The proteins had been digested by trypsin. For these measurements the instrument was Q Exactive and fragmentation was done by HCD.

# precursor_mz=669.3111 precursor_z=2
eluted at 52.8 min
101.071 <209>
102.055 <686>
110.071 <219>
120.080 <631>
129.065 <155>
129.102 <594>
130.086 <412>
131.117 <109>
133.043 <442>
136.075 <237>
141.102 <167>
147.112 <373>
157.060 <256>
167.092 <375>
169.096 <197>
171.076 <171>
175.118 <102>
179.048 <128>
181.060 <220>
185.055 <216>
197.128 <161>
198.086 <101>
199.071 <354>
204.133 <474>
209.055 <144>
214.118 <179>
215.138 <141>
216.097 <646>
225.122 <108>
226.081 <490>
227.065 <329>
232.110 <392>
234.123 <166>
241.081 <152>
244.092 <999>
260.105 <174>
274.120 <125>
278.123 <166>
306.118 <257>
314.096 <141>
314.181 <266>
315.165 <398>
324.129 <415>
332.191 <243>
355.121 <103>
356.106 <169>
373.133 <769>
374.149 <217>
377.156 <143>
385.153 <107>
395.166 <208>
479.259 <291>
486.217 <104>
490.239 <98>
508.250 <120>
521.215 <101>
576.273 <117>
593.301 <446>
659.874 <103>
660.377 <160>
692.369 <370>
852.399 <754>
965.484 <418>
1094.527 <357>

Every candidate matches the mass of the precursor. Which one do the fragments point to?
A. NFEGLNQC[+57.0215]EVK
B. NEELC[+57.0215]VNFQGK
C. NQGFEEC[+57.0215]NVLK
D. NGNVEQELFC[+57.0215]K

B fits best. Compare the matched b and y ions: 1 for A, 12 for B, 1 for C and 1 for D.

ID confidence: almost certain, 99%
Fragment assignments: imm(Q) at 101.07; imm(E) at 102.06; imm(F) at 120.08; y1-H2O at 129.10; y1-NH3 at 130.09; imm(C(cam)) at 133.04; y1 at 147.11; y2 at 204.13; int(VN) at 214.12; a2 at 216.10; b2-H2O at 226.08; b2-NH3 at 227.07; int(C[+57.0215]V-CO) at 232.11; b2 at 244.09; int(C[+57.0215]V) at 260.11; int(LC[+57.0215]) at 274.12; y3-H2O at 314.18; y3-NH3 at 315.17; y3 at 332.19; b3-H2O at 355.12; b3-NH3 at 356.11; b3 at 373.13; int(C[+57.0215]VN) at 374.15; y4 at 479.26; b4 at 486.22; int(C[+57.0215]VNF) at 521.22; y5-NH3 at 576.27; y5 at 593.30; y6 at 692.37; y7 at 852.40; y8 at 965.48; y9 at 1094.53